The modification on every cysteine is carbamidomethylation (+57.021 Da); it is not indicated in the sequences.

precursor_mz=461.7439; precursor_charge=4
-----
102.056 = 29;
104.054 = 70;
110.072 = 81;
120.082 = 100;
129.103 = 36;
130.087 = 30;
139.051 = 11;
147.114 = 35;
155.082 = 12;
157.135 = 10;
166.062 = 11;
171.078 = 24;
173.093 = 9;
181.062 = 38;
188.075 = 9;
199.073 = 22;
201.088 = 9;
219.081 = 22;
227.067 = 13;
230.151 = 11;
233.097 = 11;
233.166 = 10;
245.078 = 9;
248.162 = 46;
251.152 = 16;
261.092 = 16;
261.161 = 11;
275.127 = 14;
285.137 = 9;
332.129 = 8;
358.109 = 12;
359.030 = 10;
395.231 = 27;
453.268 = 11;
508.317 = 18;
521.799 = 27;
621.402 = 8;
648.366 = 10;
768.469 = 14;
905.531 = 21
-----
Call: EDMEALIHHFLLFTK, probability 0.99
Monoisotopic mass: 1842.9338 Da
Cleavages seen: 9 of 14
From protein: Nuc2p (NUC2, Q5AH07)
Protein's organism: Candida albicans
Precursor neutral mass: 1842.946 Da
Annotation:
- 102.056: a1
- 104.054: imm. M
- 110.072: imm. H
- 120.082: imm. F
- 129.103: y1-H2O
- 130.087: y1-NH3
- 147.114: y1
- 173.093: int EA-CO
- 201.088: int EA
- 227.067: b2-H2O
- 230.151: y2-H2O
- 233.097: int ME-CO
- 233.166: int FL-CO
- 245.078: b2
- 248.162: y2
- 251.152: int IH
- 261.092: int ME
- 261.161: int FL
- 275.127: int HH
- 285.137: int HF
- 332.129: int MEA
- 358.109: b3-H2O
- 395.231: y3
- 453.268: y7++
- 508.317: y4
- 521.799: y8++
- 621.402: y5
- 768.469: y6
- 905.531: y7

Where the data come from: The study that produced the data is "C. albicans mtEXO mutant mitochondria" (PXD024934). The sample material stems from Candida albicans. Conditions of this sample: material: isolated mitochondria; extract: FASP trypsin digest. Peptides were generated by digestion with trypsin. Instrument and fragmentation method: LTQ Orbitrap Elite, HCD.